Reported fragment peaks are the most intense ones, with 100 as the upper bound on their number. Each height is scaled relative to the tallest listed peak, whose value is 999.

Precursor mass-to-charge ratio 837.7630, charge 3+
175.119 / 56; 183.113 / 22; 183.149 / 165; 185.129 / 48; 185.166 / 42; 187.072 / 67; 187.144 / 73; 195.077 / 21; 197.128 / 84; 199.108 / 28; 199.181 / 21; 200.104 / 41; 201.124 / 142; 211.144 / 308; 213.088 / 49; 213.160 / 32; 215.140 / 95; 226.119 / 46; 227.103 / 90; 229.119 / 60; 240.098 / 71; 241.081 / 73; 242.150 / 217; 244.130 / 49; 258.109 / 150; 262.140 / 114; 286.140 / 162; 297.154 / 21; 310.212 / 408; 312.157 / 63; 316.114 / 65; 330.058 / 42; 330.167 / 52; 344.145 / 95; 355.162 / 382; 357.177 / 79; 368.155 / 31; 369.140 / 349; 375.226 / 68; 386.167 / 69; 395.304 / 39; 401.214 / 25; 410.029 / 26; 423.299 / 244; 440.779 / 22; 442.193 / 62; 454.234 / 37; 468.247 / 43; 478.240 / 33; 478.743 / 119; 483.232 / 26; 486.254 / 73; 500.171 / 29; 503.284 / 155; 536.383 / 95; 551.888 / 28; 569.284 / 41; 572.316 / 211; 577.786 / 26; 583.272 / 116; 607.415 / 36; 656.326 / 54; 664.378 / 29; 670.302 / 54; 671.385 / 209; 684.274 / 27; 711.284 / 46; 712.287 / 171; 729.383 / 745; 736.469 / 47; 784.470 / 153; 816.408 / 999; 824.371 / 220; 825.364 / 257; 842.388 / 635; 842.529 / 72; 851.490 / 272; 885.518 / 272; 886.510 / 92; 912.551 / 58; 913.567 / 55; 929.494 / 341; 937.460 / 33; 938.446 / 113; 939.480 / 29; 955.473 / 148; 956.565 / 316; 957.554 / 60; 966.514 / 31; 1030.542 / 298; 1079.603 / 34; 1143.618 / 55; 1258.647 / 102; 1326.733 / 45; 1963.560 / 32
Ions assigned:
* 262.14 = y2
* 375.23 = y3
* 503.28 = y4
* 729.38 = y6
* 816.41 = y7
* 929.49 = y8
* 1030.54 = y9
* 1143.62 = y10
* 572.32 = y10(2+)
* 1258.65 = y11
* 258.11 = b2
* 386.17 = b3
* 842.39 = b7
* 955.47 = b8
* 244.13 = y2-H2O
* 486.25 = y4-NH3
* 240.10 = b2-H2O
* 241.08 = b2-NH3
* 368.16 = b3-H2O
* 369.14 = b3-NH3
* 824.37 = b7-H2O
* 825.36 = b7-NH3
* 937.46 = b8-H2O
* 938.45 = b8-NH3
* 183.11 = int. LS-H2O
* 187.14 = int. LT-CO
* 197.13 = int. LT-H2O
* 199.11 = int. PE-CO
* 200.10 = int. QA
* 201.12 = int. LS
* 215.14 = int. LT
* 227.10 = int. PE
* 229.12 = int. LD
* 242.15 = int. QL
* 286.14 = int. AVD
* 312.16 = int. DLT-H2O
* 330.17 = int. DLT
* 344.15 = int. LDD
* 355.16 = int. PEQ
* 357.18 = int. QLD
* 442.19 = int. SPEQ
* 468.25 = int. PEQI
* 583.27 = int. PEQID
Peptide matches:
- QEQLDDLLQAVDLTLSPEQIDK - 99%
PTMs: none
Monoisotopic mass: 2510.2752 Da
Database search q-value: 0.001
Observed mass: 2510.267 Da
Order not fixed by the main ion series: Q1-E2, L4-L7, Q9-V11, P17-E18, D21-K22

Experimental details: Runs appear to be phosphoproteomic analyses (HAMMOC phosphopeptide enrichment) of Klebsiella pneumoniae and a magA-related sample. Digestion was done with trypsin.